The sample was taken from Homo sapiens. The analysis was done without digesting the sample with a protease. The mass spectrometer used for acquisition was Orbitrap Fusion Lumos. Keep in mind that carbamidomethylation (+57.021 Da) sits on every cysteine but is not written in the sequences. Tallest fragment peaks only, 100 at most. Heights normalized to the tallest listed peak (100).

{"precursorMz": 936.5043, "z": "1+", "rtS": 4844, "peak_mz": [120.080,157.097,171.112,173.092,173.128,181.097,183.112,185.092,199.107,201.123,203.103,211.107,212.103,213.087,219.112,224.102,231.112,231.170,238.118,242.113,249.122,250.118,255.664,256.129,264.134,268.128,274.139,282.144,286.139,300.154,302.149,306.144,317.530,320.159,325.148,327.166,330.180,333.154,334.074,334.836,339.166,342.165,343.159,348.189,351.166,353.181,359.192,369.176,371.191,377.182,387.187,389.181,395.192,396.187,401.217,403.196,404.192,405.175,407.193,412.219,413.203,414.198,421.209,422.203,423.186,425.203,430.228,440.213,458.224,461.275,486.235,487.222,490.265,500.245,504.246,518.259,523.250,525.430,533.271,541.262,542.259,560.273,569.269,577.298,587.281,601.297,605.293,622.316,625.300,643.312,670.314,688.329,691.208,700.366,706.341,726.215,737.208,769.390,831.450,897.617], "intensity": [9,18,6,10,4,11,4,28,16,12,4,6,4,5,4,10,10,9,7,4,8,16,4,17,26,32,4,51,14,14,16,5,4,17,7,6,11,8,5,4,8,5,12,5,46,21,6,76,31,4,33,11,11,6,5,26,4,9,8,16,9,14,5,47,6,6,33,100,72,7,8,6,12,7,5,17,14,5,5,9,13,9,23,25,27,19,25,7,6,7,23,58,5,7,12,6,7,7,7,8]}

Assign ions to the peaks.
Imm-F 120.080; a2 157.097; b2 185.092; y2 231.170; internal TTA-H2O 256.129; internal TTA 274.139; internal PTT-H2O 282.144; b3 286.139; internal PTT 300.154; internal TAF-H2O 302.149; internal TAF 320.159; internal FTV-H2O 330.180; internal FTV 348.189; a4 359.192; b4-H2O 369.176; internal PTTA 371.191; b4 387.187; internal TTAF 421.209; a5 430.228; b5-H2O 440.213; b5 458.224; y4-H2O 461.275; internal PTTAF 518.259; a6 577.298; b6-H2O 587.281; b6 605.293; b7-H2O 688.329; b7 706.341

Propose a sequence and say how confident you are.
SPTTAFTVL
Certainty: 0.99

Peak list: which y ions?
y2.